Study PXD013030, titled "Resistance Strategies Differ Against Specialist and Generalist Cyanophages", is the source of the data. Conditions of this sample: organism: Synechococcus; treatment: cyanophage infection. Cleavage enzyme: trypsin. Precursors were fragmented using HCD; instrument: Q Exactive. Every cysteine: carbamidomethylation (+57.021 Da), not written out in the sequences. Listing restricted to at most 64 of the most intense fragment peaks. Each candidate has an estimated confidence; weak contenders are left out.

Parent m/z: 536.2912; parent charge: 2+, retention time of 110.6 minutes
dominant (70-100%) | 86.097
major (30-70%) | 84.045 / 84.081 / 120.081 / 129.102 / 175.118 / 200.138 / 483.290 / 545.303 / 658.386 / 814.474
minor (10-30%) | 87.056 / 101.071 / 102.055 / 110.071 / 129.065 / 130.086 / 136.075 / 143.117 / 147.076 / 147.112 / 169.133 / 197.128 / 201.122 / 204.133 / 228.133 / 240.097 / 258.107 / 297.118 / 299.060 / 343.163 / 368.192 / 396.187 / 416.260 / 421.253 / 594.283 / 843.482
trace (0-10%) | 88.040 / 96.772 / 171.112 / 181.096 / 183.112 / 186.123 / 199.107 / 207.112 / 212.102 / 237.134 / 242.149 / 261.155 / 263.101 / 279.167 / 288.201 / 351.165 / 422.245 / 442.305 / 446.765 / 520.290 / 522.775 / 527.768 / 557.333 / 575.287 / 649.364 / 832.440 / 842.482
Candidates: {"EQGVIEQLR": "99%"}
Mods: none
Elemental formula: C45H78N14O16
Calculated monoisotopic mass: 1070.5720 Da
Precursor mass error: -3.9 ppm
Matched intensity: 39%
Bond coverage: 6 of 8
Stretches of unproven order: E1-Q2, G3-V4
Interpreted peaks:
175.118	y(1)
288.201	y(2)
416.260	y(3)
545.303	y(4)
658.386	y(5)
814.474	y(7)
258.107	b(2)
240.097	b(2)-H2O
297.118	b(3)-H2O
396.187	b(4)-H2O
102.055	a(1)
84.045	immonium E-H2O
86.097	immonium L/I
101.071	immonium Q